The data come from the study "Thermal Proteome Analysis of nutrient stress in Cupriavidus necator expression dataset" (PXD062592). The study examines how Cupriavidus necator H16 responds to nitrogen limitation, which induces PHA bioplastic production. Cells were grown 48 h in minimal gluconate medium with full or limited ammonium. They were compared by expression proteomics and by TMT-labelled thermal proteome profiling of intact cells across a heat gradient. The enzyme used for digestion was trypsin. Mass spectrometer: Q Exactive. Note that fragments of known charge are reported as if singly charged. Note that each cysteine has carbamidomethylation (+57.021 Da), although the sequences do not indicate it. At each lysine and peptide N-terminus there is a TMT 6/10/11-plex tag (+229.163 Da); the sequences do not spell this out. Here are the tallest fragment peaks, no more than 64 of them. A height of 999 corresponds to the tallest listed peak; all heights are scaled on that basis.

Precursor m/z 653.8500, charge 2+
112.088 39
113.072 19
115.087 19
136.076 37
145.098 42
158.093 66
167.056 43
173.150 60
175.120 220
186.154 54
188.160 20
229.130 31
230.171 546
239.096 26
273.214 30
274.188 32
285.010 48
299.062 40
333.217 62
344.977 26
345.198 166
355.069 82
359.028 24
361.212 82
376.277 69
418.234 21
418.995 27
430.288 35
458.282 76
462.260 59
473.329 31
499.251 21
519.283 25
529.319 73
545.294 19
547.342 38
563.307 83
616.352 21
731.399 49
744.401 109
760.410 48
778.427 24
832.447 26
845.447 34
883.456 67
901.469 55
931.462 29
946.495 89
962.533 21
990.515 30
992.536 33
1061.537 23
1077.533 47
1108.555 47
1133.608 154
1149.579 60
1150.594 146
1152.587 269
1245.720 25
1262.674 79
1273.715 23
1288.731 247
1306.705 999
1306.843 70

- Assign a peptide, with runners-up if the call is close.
  MTTPATSAAAR, 99%

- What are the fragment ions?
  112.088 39 imm. R-NH3
113.072 19 n/a
115.087 19 n/a
136.076 37 n/a
145.098 42 n/a
158.093 66 y1-NH3
167.056 43 n/a
173.150 60 n/a
175.120 220 y1
186.154 54 n/a
188.160 20 n/a
229.130 31 y2-NH3
230.171 546 tag ion
239.096 26 n/a
273.214 30 n/a
274.188 32 n/a
285.010 48 n/a
299.062 40 n/a
333.217 62 a1
344.977 26 n/a
345.198 166 n/a
355.069 82 n/a
359.028 24 n/a
361.212 82 b1
376.277 69 n/a
418.234 21 n/a
418.995 27 n/a
430.288 35 n/a
458.282 76 n/a
462.260 59 b2
473.329 31 n/a
499.251 21 n/a
519.283 25 n/a
529.319 73 n/a
545.294 19 b3-H2O
547.342 38 n/a
563.307 83 b3
616.352 21 n/a
731.399 49 b5
744.401 109 y8
760.410 48 n/a
778.427 24 n/a
832.447 26 b6
845.447 34 y9
883.456 67 n/a
901.469 55 b7-H2O
931.462 29 n/a
946.495 89 y10
962.533 21 n/a
990.515 30 b8
992.536 33 n/a
1061.537 23 n/a
1077.533 47 n/a
1108.555 47 n/a
1133.608 154 n/a
1149.579 60 n/a
1150.594 146 n/a
1152.587 269 n/a
1245.720 25 n/a
1262.674 79 n/a
1273.715 23 n/a
1288.731 247 n/a
1306.705 999 precursor
1306.843 70 n/a

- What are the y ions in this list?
  y1, y8, y9 and y10.

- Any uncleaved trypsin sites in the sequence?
  Zero missed sites.

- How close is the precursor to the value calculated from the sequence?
  The m/z calculates to 653.8530, so the error is -4.5 ppm.